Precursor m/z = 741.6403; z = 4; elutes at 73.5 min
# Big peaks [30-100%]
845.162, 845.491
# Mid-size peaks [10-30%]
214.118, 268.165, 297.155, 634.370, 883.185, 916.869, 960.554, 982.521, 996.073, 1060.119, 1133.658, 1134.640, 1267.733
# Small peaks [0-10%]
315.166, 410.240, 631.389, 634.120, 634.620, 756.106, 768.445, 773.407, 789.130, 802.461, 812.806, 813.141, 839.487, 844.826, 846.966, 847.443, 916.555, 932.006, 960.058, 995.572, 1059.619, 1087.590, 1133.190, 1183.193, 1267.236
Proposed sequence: QADFVQTPITGIFGGHIRSVVYQQSSK 60%
Precursor neutral mass: 2962.532 Da
Fragment assignments: 773.407: y14++ | 932.006: y17++ | 982.521: y18++ | 1087.590: y20++

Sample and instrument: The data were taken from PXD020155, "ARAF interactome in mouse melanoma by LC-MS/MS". Species sampled: Mus musculus. Digested with trypsin. For these measurements the instrument was Q Exactive HF-X and fragmentation was done by HCD.